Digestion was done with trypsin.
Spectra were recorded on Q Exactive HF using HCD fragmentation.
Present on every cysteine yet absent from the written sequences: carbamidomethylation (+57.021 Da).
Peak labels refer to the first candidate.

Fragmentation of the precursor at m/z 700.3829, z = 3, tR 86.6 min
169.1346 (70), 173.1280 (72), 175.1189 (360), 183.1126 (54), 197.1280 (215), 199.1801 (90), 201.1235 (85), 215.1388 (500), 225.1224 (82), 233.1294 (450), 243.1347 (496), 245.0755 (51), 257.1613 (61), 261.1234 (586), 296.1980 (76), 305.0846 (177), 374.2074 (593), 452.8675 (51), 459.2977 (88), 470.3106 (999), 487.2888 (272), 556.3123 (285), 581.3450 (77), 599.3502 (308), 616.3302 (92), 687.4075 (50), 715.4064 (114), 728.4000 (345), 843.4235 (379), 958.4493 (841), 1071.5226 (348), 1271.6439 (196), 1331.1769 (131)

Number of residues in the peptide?
Residues: 18.

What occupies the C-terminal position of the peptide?
Arginine, i.e. R.

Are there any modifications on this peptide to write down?
Negative.

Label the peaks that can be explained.
175.12 (y1) | 470.31 (y4) | 599.35 (y5) | 728.40 (y6) | 843.42 (y7) | 958.45 (y8) | 1071.52 (y9) | 1271.64 (y11) | 243.13 (b2) | 715.41 (b6) | 257.16 (y2-NH3) | 581.35 (y5-H2O) | 225.12 (b2-H2O) | 215.14 (a2) | 687.41 (a6) | 169.13 (internal VP-CO) | 173.13 (internal IS-CO) | 183.11 (internal IS-H2O) | 197.13 (internal VP) | 201.12 (internal IS) | 233.13 (internal PY-CO) | 245.08 (internal DE) | 261.12 (internal PY) | 296.20 (internal PVV) | 374.21 (internal PYL) | 487.29 (internal PYLI)

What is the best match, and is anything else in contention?
ELVPYLISLLDDEEPVVR, probability 0.99

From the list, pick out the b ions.
b2 and b6.

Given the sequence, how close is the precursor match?
theoretical_mz=700.3805; error=+3.4 ppm.